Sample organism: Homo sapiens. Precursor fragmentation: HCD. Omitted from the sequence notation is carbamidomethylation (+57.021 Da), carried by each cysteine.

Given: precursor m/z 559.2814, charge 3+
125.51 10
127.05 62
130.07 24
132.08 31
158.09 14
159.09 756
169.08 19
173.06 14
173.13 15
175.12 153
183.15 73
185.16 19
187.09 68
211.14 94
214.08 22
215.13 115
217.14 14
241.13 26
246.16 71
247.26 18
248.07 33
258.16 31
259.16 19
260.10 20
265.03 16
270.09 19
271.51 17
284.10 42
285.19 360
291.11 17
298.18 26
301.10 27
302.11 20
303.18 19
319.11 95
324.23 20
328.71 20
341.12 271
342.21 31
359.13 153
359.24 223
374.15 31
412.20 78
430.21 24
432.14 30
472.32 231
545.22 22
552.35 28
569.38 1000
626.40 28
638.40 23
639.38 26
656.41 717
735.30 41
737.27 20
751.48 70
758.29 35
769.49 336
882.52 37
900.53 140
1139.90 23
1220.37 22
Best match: DWVSCGAMLSPLLAR 99%
Calculated mass: 1674.8222 Da; Mass error: +0.1 ppm; Bond coverage: 9 of 14; Order taken from the database: D1-W2, V3-A7
Labelled peaks: 175.12: y1 | 246.16: y2 | 359.24: y3 | 472.32: y4 | 569.38: y5 | 285.19: y5++ | 656.41: y6 | 328.71: y6++ | 769.49: y7 | 900.53: y8 | 302.11: b2 | 158.09: y1-NH3 | 342.21: y3-NH3 | 552.35: y5-NH3 | 638.40: y6-H2O | 639.38: y6-NH3 | 751.48: y7-H2O | 882.52: y8-H2O | 284.10: b2-H2O | 758.29: b7-H2O | 183.15: PL-CO internal | 211.14: PL internal | 248.07: SC internal | 260.10: GAM internal | 298.18: LSP internal | 324.23: PLL internal | 159.09: Imm-W